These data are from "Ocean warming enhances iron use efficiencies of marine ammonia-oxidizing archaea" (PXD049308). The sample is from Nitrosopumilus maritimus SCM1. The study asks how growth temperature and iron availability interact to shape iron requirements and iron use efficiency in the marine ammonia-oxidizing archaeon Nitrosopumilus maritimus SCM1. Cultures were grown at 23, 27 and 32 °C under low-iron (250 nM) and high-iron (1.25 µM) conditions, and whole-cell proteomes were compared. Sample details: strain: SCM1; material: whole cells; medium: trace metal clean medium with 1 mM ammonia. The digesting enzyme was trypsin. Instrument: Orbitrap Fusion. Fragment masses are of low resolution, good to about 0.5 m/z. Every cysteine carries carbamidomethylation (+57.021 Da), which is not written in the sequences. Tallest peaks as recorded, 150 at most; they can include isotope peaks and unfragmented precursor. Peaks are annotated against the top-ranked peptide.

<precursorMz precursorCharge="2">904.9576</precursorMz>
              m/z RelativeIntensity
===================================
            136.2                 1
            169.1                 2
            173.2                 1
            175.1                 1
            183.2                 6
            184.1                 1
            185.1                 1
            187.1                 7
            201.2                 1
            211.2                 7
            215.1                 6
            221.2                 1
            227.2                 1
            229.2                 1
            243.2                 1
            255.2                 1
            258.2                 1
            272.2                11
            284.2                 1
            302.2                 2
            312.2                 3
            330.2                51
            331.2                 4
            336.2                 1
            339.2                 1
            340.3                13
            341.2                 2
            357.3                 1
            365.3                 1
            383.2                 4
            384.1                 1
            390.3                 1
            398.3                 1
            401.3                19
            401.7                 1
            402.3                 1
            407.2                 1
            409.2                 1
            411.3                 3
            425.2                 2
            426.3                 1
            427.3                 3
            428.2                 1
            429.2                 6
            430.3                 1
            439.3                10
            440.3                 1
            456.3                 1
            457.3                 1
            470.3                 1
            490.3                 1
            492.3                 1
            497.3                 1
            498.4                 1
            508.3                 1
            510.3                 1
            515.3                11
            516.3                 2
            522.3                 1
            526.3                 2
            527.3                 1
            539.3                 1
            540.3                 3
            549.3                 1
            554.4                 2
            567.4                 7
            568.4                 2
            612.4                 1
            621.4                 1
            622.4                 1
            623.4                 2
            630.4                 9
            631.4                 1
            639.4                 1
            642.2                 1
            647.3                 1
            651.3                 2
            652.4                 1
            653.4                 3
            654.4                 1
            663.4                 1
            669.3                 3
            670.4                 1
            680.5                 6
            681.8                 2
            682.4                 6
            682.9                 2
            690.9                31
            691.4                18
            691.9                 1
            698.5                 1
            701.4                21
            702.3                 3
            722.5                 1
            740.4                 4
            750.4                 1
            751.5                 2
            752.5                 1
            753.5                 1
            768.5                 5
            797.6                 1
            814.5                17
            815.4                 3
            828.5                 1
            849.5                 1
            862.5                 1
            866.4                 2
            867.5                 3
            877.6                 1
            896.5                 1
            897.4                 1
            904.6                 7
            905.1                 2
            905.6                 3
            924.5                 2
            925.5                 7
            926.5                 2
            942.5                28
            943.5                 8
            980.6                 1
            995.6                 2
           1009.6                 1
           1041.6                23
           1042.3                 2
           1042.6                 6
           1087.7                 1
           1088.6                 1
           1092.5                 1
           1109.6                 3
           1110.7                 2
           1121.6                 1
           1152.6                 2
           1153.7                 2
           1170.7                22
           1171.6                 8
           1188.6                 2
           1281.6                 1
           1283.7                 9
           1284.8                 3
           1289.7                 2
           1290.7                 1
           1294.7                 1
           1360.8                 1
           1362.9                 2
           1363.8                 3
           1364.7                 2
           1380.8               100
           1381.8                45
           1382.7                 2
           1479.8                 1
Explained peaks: 187.1 is a2; 215.1 is b2; 272.2 is y2; 302.2 is a3; 312.2 is b3-H2O; 330.2 is b3; 383.2 is y3-H2O; 384.1 is y3-H2O M+1; 401.3 is y3; 411.3 is b4-H2O; 429.2 is b4; 430.3 is b4 M+1; 515.3 is y4; 516.3 is y4 M+1; 526.3 is b5; 527.3 is b5 M+1; 630.4 is y5; 631.4 is y5 M+1; 690.9 is y12 2+; 701.4 is y6; 702.3 is y6 M+1; 768.5 is b7; 814.5 is y7; 815.4 is y7 M+1; 867.5 is b8; 925.5 is y8-NH3; 926.5 is y8-NH3 M+1; 942.5 is y8; 943.5 is y8 M+1; 1041.6 is y9; 1152.6 is y10-H2O; 1170.7 is y10; 1171.6 is y10 M+1; 1283.7 is y11; 1284.8 is y11 M+1; 1363.8 is y12-NH3; 1364.7 is y12-NH3 M+1; 1380.8 is y12; 1381.8 is y12 M+1
Possible identities: {"VDDVPLEVQIADNEPR": "99%"}
Modifications: none
Elemental formula: C77H125N21O29
Theoretical neutral mass: 1807.8952 Da
Bonds covered: 13 of 15
Source protein: DUF192 domain-containing protein (Nmar_1050, A9A3L4)
Protein positions: 44-59
Neutral mass: 1807.901 Da